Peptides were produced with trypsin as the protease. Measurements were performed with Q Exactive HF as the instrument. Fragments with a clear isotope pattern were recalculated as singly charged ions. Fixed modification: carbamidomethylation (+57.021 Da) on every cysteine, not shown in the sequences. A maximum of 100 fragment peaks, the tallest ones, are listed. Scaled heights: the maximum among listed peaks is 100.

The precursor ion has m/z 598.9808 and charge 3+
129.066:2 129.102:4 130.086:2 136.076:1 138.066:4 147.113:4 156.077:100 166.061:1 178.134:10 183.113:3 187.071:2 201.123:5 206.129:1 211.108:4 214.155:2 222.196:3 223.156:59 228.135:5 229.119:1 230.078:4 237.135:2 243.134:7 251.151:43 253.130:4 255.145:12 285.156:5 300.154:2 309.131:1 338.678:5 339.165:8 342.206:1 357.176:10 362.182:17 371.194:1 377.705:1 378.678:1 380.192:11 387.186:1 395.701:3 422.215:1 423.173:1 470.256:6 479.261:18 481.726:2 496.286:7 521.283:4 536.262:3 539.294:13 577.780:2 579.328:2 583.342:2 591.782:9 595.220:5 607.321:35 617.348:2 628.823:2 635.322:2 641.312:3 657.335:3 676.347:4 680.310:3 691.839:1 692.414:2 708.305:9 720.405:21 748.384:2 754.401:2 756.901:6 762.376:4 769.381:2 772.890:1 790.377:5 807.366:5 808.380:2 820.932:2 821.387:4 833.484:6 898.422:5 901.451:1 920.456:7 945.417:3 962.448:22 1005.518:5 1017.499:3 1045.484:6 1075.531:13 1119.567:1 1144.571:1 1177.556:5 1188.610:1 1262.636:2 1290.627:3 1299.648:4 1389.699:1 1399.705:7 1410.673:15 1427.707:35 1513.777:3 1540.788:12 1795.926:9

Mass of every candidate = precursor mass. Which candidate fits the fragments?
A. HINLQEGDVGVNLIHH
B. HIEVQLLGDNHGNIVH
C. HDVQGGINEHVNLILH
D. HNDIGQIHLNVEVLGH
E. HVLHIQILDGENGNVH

HIEVQLLGDNHGNIVH, candidate B. A count of matched b and y ions gives 4 for A, 22 for B, 2 for C, 1 for D and 4 for E.

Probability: 99%
Annotated peaks:
y1	156.077
y2	255.145
y5	539.294
y6	676.347
y6++	338.678
y7++	395.701
y9	962.448
y9++	481.726
y10	1075.531
y11	1188.610
y14++	772.890
b2	251.151
b3	380.192
b4	479.261
b5	607.321
b6	720.405
b7	833.484
b10	1119.567
b11++	628.823
b12++	657.335
b13	1427.707
b14	1540.788
y1-H2O	138.066
y2-H2O	237.135
y7-NH3++	387.186
y9-NH3	945.417
y12-NH3	1299.648
y15-NH3++	820.932
b3-H2O	362.182
b13-NH3	1410.673
b14-NH3++	762.376
a2	223.156
a5	579.328
a6	692.414
a13	1399.705
int. EV-CO	201.123
int. EV-H2O	211.108
int. VQ	228.135
int. EV	229.119
int. DN	230.078
int. IE	243.134
int. GNI	285.156
int. NHG	309.131
int. EVQ-H2O	339.165
int. EVQ	357.176
int. HGNI	422.215
int. NHGN	423.173